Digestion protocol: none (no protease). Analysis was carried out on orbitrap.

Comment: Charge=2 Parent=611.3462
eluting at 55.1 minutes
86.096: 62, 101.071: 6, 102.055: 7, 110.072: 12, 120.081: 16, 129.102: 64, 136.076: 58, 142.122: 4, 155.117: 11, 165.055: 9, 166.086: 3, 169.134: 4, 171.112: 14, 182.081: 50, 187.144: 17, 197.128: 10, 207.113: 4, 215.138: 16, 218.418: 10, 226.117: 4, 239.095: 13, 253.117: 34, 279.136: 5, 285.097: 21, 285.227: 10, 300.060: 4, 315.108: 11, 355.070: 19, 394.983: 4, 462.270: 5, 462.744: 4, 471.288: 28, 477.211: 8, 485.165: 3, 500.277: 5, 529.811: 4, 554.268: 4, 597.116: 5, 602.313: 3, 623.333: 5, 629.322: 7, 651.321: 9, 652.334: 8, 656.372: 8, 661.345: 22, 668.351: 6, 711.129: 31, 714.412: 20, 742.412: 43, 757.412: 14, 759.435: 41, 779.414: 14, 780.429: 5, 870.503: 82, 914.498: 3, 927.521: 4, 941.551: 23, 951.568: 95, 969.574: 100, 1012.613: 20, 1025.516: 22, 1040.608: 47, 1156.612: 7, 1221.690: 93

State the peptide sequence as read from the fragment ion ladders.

Given a precursor m/z of 611.3462 and a charge of 2+, the neutral mass equals 1220.678 Da.

Take a proton (1.007) as the start and read the b series from the N-terminus:
b2 215.138: +214.131 = tentatively L/I + T, order unknown
b4 500.277: +285.139 = tentatively E + R, or V + W, order unknown
b5 629.322: +129.045 = E
b6 742.412: +113.090 = L/I
b7 870.503: +128.091 = K
b8 969.574: +99.071 = V
b9 1040.608: +71.034 = A
Taking water and the last b ion from MH+ leaves 163.07 = Y

Partial sequence: <gap 214.131><gap 285.139>ELKVAY. L stands for leucine or isoleucine, which have the same mass.

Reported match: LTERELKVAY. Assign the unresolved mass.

214.131 = LT (calculated 214.132)
285.139 = ER (calculated 285.144)
Its calculated mass is 1220.676 Da, and the precursor gives 1220.678.

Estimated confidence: almost certain, 99%
Interpreted peaks:
86.096: L/I immonium
102.055: E immonium
136.076: Y immonium
171.112: internal-VA
182.081: y1
187.144: a2
197.128: b2-H2O
215.138: b2
253.117: y2
462.270: y4-H2O
500.277: b4
629.322: b5
714.412: a6
742.412: b6
870.503: b7
951.568: b8-H2O
969.574: b8
1012.613: a9
1040.608: b9
1221.690: prec